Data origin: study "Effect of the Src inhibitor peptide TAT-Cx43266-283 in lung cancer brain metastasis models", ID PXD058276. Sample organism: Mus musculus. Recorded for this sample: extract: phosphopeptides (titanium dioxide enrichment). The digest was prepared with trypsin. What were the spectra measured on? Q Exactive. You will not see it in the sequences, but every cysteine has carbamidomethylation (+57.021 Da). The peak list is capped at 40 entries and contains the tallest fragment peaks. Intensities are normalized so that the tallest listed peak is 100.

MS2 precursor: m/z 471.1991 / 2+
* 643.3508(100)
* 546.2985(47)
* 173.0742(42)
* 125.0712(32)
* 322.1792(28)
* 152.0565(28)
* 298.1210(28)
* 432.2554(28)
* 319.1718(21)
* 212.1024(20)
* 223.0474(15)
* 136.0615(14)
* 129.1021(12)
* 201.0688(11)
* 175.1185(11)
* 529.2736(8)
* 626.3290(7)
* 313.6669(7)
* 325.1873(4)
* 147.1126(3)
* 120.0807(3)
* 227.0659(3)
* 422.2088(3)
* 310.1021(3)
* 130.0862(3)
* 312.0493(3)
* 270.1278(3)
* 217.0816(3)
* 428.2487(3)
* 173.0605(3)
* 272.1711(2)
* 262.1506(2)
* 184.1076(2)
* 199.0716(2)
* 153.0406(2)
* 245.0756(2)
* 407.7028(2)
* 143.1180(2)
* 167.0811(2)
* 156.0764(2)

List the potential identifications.
1. S(ph)MPNLGSR (very strong, 99%)

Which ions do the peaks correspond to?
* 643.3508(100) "y6"
* 546.2985(47) "y5"
* 173.0742(42) "?"
* 125.0712(32) "?"
* 322.1792(28) "y6(2+)"
* 152.0565(28) "?"
* 298.1210(28) "b3-H3PO4"
* 432.2554(28) "y4"
* 319.1718(21) "y3"
* 212.1024(20) "int(PN)"
* 223.0474(15) "?"
* 136.0615(14) "?"
* 129.1021(12) "?"
* 201.0688(11) "b2-H3PO4"
* 175.1185(11) "y1"
* 529.2736(8) "y5-NH3"
* 626.3290(7) "y6-NH3"
* 313.6669(7) "y6-NH3(2+)"
* 325.1873(4) "int(PNL)"
* 147.1126(3) "?"
* 120.0807(3) "?"
* 227.0659(3) "?"
* 422.2088(3) "prec-H3PO4(2+)"
* 310.1021(3) "?"
* 130.0862(3) "?"
* 312.0493(3) "?"
* 270.1278(3) "?"
* 217.0816(3) "?"
* 428.2487(3) "?"
* 173.0605(3) "?"
* 272.1711(2) "?"
* 262.1506(2) "y2"
* 184.1076(2) "int(PN-CO)"
* 199.0716(2) "?"
* 153.0406(2) "?"
* 245.0756(2) "?"
* 407.7028(2) "?"
* 143.1180(2) "?"
* 167.0811(2) "?"
* 156.0764(2) "?"

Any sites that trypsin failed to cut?
Zero missed sites.

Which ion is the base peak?
Ion y6 is the peak at m/z 643.3508: the last 6 residues (PNLGSR), charge 1+.

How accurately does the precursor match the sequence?
Computed m/z 471.1992, giving -0.1 ppm error.

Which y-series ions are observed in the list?
y1, y2, y3, y4, y5 and y6.